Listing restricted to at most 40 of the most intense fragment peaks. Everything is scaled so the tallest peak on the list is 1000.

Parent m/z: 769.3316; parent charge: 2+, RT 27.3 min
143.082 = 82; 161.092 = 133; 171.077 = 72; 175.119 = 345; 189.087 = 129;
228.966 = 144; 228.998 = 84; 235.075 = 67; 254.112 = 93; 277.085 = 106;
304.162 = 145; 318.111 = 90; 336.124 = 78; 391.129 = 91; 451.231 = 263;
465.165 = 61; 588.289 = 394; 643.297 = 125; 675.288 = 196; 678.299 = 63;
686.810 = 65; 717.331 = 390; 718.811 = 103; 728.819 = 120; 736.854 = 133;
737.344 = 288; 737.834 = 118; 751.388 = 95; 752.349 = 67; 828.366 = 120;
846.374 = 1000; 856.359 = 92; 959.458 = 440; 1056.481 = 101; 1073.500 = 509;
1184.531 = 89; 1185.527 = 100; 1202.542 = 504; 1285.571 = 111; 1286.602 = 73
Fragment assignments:
m/z 846.374: y(6)
m/z 1073.500: y(8)
m/z 1202.542: y(9)
m/z 959.458: y(7)
m/z 588.289: y(4)
m/z 717.331: y(5)
m/z 175.119: y(1)
m/z 451.231: y(3)
m/z 675.288: y(10)++
m/z 304.162: y(2)
m/z 161.092: a(2)
m/z 189.087: b(2)
m/z 643.297: y(10)-CH4SO++
m/z 828.366: y(6)-H2O
m/z 277.085: internal-M(ox)E
m/z 718.811: y(11)++
m/z 1056.481: y(8)-NH3
m/z 1185.527: y(9)-NH3
m/z 391.129: internal-M(ox)EN
m/z 318.111: b(3)-H2O
m/z 1184.531: y(9)-H2O
m/z 336.124: b(3)
m/z 171.077: b(2)-H2O
m/z 235.075: internal-SM(ox)
m/z 686.810: y(11)-CH4SO++
m/z 465.165: b(4)
Match: TSM(ox)ENIEEHFER - 99%
Modifications: oxidation on M3
Calculated monoisotopic mass: 1536.6515 Da
Precursor error: -1.8 ppm
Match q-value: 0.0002
Neutral mass: 1536.649 Da
Order not fixed by the main ion series: none

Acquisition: Sample details: organism: Metallosphaera javensis; material: whole cells; treatment: none (host monoculture). Proteins were digested with trypsin. Mass spectrometer: Orbitrap Exploris 480. Fragmentation method: HCD.